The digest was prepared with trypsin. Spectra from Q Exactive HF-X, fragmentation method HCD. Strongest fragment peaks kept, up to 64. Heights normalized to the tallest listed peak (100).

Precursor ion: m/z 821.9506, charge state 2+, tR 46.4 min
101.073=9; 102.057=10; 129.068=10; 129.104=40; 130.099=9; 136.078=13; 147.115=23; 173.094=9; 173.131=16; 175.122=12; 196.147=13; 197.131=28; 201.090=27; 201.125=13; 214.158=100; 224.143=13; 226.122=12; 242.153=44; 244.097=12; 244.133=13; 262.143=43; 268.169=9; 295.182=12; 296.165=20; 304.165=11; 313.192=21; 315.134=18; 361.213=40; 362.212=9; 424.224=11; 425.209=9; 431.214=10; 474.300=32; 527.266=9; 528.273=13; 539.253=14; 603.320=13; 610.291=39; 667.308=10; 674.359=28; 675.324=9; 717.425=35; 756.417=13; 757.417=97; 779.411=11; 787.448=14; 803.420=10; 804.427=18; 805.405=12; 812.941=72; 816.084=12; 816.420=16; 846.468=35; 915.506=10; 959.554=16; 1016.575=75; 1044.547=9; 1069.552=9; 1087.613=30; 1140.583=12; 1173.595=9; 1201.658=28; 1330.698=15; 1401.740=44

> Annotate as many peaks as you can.
147.115 → y1
262.143 → y2
361.213 → y3
474.300 → y4
717.425 → y7
846.468 → y8
959.554 → y9
1016.575 → y10
1087.613 → y11
1201.658 → y12
1330.698 → y13
1401.740 → y14
242.153 → b2
313.192 → b3
129.104 → y1-H2O
244.133 → y2-H2O
224.143 → b2-H2O
295.182 → b3-H2O
296.165 → b3-NH3
424.224 → b4-H2O
425.209 → b4-NH3
539.253 → b5-NH3
610.291 → b6-NH3
667.308 → b7-NH3
779.411 → b8-H2O
101.073 → a1
214.158 → a2
812.941 → precursor-H2O++
129.068 → internal AG
173.094 → internal AE-CO
201.090 → internal AE
315.134 → internal AEN
102.057 → Imm-E

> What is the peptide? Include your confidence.
  QIAENAGLEGSVIVDK (confidence 0.99)
Likely co-fragmented peptide: ENKDYTILADKEEQIAAVEER [z=3] - y1 175.122, b2 244.097, y2 304.165, y5 603.320, y6 674.359, y8 915.506, y9 1044.547, y10 1173.595